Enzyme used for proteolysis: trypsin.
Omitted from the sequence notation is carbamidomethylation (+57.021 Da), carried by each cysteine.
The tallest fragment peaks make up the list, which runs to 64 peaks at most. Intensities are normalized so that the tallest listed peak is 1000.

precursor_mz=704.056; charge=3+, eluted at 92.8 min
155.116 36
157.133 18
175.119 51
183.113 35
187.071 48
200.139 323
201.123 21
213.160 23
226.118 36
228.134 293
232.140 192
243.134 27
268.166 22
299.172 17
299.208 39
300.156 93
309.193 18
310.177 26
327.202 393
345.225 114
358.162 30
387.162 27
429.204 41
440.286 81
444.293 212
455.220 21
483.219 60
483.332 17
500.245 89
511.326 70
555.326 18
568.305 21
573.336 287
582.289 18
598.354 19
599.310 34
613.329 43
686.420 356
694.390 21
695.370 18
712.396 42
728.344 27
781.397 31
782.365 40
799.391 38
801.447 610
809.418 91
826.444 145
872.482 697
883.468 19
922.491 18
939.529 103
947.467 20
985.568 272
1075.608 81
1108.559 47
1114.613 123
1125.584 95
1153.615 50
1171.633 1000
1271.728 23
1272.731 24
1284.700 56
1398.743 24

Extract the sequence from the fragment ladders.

The neutral mass of the precursor (m/z 704.056, 3+) is 2109.146 Da.

In the y series, reading runs from the C-terminus and begins at water plus a proton (19.018):
y1 175.119: +156.101 = R
y2 232.140: +57.021 = G
y3 345.225: +113.085 = L/I
y4 444.293: +99.068 = V
y5 573.336: +129.043 = E
y6 686.420: +113.084 = L/I
y7 801.447: +115.027 = D
y8 872.482: +71.035 = A
y9 985.568: +113.086 = L/I
y10 1114.613: +129.045 = E
y11 1171.633: +57.020 = G
How far from the last y ion to MH+? 938.52 = an unassigned stretch

In the b series, reading runs from the N-terminus and begins at a proton (1.007):
b2 228.134: +227.127 = a gap (could be A + R, or L/I + N, or Q + V, in either order)
b3 327.202: +99.068 = V
b4 440.286: +113.084 = L/I
b5 511.326: +71.040 = A
b6 598.354: +87.028 = S
b7 712.396: +114.042 = N
b8 826.444: +114.048 = N
b9 939.529: +113.085 = L/I
b11 1125.584: +186.055 = a gap (could be A + D, or E + G, in either order)

Combined: [227.127]VLASNNLGELADLEVLGR. These steps give only the mass of each gap. I and L are not distinguished.

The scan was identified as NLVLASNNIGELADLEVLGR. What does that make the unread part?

227.127 = NL (calculated 227.127)
Calculated mass 2109.143 Da; observed 2109.146 Da.

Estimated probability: 99%
Marked peaks: {"175.119": "y1 +R", "232.140": "y2 +G", "345.225": "y3 +L", "444.293": "y4 +V", "573.336": "y5 +E", "686.420": "y6 +L", "801.447": "y7 +D", "872.482": "y8 +A", "985.568": "y9 +L", "1114.613": "y10 +E", "1171.633": "y11 +G", "228.134": "b2 +NL", "327.202": "b3 +V", "440.286": "b4 +L", "511.326": "b5 +A", "598.354": "b6 +S", "712.396": "b7 +N", "826.444": "b8 +N", "939.529": "b9 +I", "1125.584": "b11 +GE", "555.326": "y5-18", "1153.615": "y11-18", "883.468": "y17-18(2+)", "309.193": "b3-18", "310.177": "b3-17", "694.390": "b7-18", "695.370": "b7-17", "809.418": "b8-17", "922.491": "b9-17", "1108.559": "b11-17", "200.139": "a2", "299.208": "a3", "483.332": "a5", "187.071": "GE internal", "213.160": "LV internal", "243.134": "EL internal", "300.156": "IGE internal", "358.162": "DLE internal", "387.162": "ASNN internal"}